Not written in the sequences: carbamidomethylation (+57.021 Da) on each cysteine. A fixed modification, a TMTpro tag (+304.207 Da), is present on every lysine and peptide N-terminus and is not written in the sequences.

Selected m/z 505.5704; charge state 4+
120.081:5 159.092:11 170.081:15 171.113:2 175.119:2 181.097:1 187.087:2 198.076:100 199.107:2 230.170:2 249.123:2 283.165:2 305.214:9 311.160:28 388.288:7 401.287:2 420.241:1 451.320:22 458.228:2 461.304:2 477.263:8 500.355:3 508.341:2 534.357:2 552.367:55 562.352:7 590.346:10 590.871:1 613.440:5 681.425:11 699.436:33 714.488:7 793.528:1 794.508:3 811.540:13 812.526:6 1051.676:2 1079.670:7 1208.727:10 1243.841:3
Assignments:
| m/z | ion |
|---|---|
| 175.119 | y1 |
| 401.287 | y3 |
| 500.355 | y4 |
| 613.440 | y5 |
| 714.488 | y6 |
| 811.540 | y7 |
| 1243.841 | y8 |
| 420.241 | b1 |
| 477.263 | b2 |
| 590.346 | b3 |
| 1208.727 | b5 |
| 793.528 | y7-H2O |
| 794.508 | y7-NH3 |
| 562.352 | a3 |
| 159.092 | imm(W) |
| 305.214 | cleaved tag |
Likeliest peptide: DGIWKPTLVILR
Probability: 99%
Chemical formula: C83[13C]14H161N19[15N]4O22
Monoisotopic mass: 2018.2538 Da
Precursor mass error: -0.6 ppm
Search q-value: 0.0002
Source protein: Actin-related protein 2/3 complex subunit 1A (Arpc1a, Q99PD4)
Location: 83-94
Measured neutral mass: 2018.252 Da
Stretches of unproven order: none

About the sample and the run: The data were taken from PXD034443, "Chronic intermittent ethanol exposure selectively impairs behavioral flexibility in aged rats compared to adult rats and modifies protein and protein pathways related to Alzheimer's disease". The sample was taken from Rattus norvegicus. The sample: material: hippocampus; time: young adult (8 weeks old at start); tmt mix: ethanol gavage and water gavage rats; fraction: 22. Proteins were cut into peptides with trypsin. Measured on Q Exactive HF.